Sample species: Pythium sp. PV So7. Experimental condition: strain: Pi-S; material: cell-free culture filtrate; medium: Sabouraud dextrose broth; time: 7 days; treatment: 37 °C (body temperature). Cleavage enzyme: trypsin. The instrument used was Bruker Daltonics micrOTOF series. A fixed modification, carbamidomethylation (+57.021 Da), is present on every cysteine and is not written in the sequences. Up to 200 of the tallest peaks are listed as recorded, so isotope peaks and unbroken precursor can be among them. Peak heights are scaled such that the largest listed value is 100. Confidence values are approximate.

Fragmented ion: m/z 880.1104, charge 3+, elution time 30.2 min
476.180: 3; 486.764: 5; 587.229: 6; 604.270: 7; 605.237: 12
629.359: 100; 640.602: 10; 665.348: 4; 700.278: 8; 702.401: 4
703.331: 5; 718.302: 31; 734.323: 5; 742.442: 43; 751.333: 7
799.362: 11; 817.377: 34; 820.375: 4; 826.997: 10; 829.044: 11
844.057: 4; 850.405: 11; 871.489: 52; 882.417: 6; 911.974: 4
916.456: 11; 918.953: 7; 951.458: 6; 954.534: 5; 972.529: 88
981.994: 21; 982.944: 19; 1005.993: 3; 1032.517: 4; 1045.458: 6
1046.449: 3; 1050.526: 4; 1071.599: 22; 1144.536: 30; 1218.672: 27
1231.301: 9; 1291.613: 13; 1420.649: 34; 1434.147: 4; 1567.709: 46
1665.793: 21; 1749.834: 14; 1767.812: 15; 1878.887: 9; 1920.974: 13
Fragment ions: 476.18 = internal-MTDQ, 486.76 = y9++, 629.36 = y6, 665.35 = y12-H2O++, 718.30 = b6, 742.44 = y7, 799.36 = b7-H2O, 817.38 = b7, 871.49 = y8, 954.53 = y9-H2O, 972.53 = y9, 1045.46 = b10, 1071.60 = y10, 1144.54 = b11, 1218.67 = y11, 1291.61 = b12, 1420.65 = b13, 1567.71 = b14, 1749.83 = b16-H2O, 1767.81 = b16, 1878.89 = b17-H2O, 1920.97 = y18
Hits:
#1 EMTDQIVGGNVFEFVTEIPNTVAK 0.90
PTMs: none; Intensity explained: 73%; Bonds covered: 11 of 23; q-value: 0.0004